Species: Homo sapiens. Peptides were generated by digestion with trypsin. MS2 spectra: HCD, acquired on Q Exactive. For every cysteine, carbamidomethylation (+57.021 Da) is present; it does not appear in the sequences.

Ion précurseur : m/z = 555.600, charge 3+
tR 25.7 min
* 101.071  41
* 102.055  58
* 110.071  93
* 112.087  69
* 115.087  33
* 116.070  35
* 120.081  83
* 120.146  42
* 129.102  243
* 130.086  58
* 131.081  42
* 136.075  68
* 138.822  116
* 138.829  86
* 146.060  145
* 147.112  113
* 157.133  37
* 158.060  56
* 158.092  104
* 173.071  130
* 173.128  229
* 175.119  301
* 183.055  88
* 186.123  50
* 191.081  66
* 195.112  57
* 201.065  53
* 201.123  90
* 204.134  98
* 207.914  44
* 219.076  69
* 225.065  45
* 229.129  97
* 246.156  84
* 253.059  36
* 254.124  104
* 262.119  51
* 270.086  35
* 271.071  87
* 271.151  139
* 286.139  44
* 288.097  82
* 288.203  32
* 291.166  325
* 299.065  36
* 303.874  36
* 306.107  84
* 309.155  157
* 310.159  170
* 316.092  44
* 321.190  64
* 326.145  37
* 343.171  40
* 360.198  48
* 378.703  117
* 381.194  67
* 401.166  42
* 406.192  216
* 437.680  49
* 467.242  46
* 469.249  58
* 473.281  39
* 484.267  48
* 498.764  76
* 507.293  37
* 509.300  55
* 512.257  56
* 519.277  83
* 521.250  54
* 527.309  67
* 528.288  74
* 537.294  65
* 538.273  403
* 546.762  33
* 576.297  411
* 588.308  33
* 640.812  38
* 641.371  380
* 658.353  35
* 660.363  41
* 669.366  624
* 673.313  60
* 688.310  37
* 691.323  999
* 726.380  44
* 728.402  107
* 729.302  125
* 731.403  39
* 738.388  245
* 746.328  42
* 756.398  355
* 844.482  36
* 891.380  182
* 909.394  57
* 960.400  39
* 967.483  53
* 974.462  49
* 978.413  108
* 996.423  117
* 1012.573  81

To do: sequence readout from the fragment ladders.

A precursor at m/z 555.600 with charge 3+ means a neutral mass of 1663.778 Da.

y ions: C-terminus first, starting mass water plus a proton (19.018):
y1 147.112: +128.094 = K
y2 204.134: +57.022 = G
y3 291.166: +87.032 = S
y4 406.192: +115.026 = D
y5 519.277: +113.085 = L/I
y6 576.297: +57.020 = G
y7 691.323: +115.026 = D
y? 909.394: +218.071 = a gap that could be A + M(+15.99), or M + S
y? 996.423: +87.029 = S
Last y ion to whole peptide (MH+): 668.36 = a gap that this step does not resolve

For the b series, read from the N-terminus and start from a proton (1.007):
b2 271.151: +270.144 = a gap that could be N + R
b4 469.249: +198.098 = a gap that could be P + T
b6 669.366: +200.117 = a gap that could be L/I + S, or T + V
b7 756.398: +87.032 = S
b? 974.462: +218.064 = a gap that could be A + M(+15.99), or M + S

So far the sequence reads [270.144 Da][198.098 Da][200.117 Da]S[218.064 Da]DGLDSGK, with masses in place of the unread parts. L is written for L/I.

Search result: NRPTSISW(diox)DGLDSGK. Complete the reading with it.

NR accounts for the 270.144 gap (calc. 270.144).
PT accounts for the 198.098 gap (calc. 198.100).
SI accounts for the 200.117 gap (calc. 200.116).
W(diox) accounts for the 218.064 gap (calc. 218.069).
The peptide's calculated mass is 1663.780 Da.

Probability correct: 90%
Fragment ions: y7 691.323; b6 669.366; y6 576.297; b5-H2O 538.273; a6 641.371; b7 756.398; y3 291.166; b7-H2O 738.388; y1-H2O 129.102; int(SI-CO) 173.128; y4 406.192; y8-H2O 891.380; b2 271.151; b7(2+) 378.703; y9 996.423; y1 147.112; y9-H2O 978.413; a7 728.402; b2-NH3 254.124; y2 204.134; int(SI) 201.123; int(SW(diox)) 306.107; y5 519.277; int(SW(diox)-H2O) 288.097; imm. R-NH3 112.087; y7-H2O 673.313; b4 469.249; y1-NH3 130.086; y8 909.394; y2-H2O 186.123; b8 974.462; int(PTS) 286.139; int(DGLD) 401.166